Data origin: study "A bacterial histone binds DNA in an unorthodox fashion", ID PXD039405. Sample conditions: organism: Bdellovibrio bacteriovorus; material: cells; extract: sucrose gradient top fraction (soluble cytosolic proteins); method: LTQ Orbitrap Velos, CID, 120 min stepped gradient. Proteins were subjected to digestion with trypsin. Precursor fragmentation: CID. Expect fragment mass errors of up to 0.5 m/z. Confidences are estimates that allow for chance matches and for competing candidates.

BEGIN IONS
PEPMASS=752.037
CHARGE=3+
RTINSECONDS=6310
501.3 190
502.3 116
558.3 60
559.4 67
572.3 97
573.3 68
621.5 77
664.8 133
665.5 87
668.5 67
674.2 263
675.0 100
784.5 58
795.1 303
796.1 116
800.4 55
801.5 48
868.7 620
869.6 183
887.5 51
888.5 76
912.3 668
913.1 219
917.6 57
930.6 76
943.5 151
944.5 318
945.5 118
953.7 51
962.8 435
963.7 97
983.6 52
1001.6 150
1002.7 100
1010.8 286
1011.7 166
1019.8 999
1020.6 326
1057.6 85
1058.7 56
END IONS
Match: SENTSFIFSTHDSHLVSFAK (prob. 90%)
Modified residues: none | Elemental formula: C101H148N26O33 | Theoretical neutral mass: 2253.0702 Da | Bonds covered: 8 of 19 | Source protein: ABC transporter ATP-binding protein (B9G79_03540, A0A1Z3N5F4) | Observed mass: 2253.089 Da
Peaks accounted for: 501.3: b5-H2O, 621.5: y11++, 664.8: y12++, 784.5: y7-NH3, 795.1: y14++, 868.7: y15++, 888.5: y8, 912.3: y16++, 962.8: y17++, 1019.8: y18++